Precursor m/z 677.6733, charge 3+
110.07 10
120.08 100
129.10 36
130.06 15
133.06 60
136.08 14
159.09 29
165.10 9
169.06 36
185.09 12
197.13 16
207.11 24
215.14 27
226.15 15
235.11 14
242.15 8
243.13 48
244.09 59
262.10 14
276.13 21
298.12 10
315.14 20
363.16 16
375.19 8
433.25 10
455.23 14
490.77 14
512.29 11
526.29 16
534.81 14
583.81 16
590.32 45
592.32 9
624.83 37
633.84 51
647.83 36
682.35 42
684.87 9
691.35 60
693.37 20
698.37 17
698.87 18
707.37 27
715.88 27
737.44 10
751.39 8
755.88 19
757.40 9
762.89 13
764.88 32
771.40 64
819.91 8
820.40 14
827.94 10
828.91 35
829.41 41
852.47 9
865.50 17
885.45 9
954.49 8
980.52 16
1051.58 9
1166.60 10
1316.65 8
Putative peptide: DPKGNRIAQWQSFQLEGG [99%]
Mods: none
Elemental formula: C89H135N27O28
Precursor error: +0.5 ppm
Matched intensity: 58%
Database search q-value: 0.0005
Protein: Alpha-2-macroglobulin (A2M, P01023)
Protein positions: 169-186
Taxon: Homo sapiens
Measured neutral mass: 2029.998 Da
Order not fixed by the main ion series: D1-A8
Identified fragments: 133.06 y2, 262.10 y3, 375.19 y4, 852.47 b8, 980.52 b9, 490.77 b9(2+), 1166.60 b10, 583.81 b10(2+), 647.83 b11(2+), 691.35 b12(2+), 764.88 b13(2+), 828.91 b14(2+), 885.45 b15(2+), 244.09 y3-H2O, 751.39 y13-H2O(2+), 682.35 b12-H2O(2+), 755.88 b13-H2O(2+), 819.91 b14-H2O(2+), 820.40 b14-NH3(2+), 185.09 a2, 207.11 internal SF-CO, 215.14 internal LE-CO, 226.15 internal PK, 235.11 internal SF, 242.15 internal QL, 243.13 internal LE, 276.13 internal FQ, 315.14 internal QW, 363.16 internal QSF, 120.08 F immonium, 159.09 W immonium, 829.41 b14(2+)+i

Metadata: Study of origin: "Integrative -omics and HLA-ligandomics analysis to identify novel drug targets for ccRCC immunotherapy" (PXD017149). The sample derives from Homo sapiens. Sample details: material: tumor tissue; clinical group: clear cell renal cell carcinoma; extract: HLA class II peptides (Tü39 and L243 immunoprecipitation). Protease: none. MS/MS on LTQ Orbitrap, fragmentation by HCD.